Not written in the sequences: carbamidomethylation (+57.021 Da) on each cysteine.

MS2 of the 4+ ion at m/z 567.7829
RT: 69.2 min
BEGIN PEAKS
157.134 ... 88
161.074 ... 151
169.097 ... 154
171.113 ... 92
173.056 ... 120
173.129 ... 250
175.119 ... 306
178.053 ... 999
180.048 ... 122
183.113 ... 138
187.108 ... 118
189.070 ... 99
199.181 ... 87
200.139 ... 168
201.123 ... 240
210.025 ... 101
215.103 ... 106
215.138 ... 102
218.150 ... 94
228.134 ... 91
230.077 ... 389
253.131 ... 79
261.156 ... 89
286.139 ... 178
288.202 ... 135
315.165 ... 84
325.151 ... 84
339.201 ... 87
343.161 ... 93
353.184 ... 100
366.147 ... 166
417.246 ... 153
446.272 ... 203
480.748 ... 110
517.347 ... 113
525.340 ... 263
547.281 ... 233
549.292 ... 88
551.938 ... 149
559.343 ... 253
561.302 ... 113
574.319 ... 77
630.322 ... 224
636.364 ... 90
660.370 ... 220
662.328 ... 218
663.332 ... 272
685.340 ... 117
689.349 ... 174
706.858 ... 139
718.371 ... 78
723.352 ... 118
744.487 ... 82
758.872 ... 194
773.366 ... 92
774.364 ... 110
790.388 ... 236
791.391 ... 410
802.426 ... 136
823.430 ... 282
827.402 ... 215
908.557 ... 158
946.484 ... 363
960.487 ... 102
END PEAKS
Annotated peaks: 175.119 (y1 +R) | 446.272 (y4 +TAV) | 561.302 (y5 +D) | 660.370 (y6 +V) | 823.430 (y7 +Y) | 960.487 (y8 +H) | 480.748 (y8^2) | 630.322 (y11^2 +PTT) | 758.872 (y14^2 +AGE) | 827.402 (y15^2 +H) | 551.938 (y15^3) | 685.340 (y19^3) | 215.103 (b2 +VD) | 723.352 (b14^2) | 187.108 (a2) | 286.139 (int DGL)
First choice: VDGLMVHAGEPTTHYVDTAVR (99%)
Error: +0.9 ppm; Explained intensity: 25%; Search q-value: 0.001; Protein match: 40S ribosomal protein S3 (NEMVEDRAFT_v1g158071, A7RFX1); Residues: 153-173; Species: Nematostella vectensis; Precursor neutral mass: 2267.102 Da; Specificity: one end was not made by the enzyme; Order not shown by the fragments: V1-D2, G3-V6, A8-E10, P11-T13, T18-V20

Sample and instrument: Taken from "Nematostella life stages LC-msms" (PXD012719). Sample organism: Nematostella vectensis. The proteins underwent trypsin digestion. The measurements used Q Exactive as the mass spectrometer and HCD for fragmentation.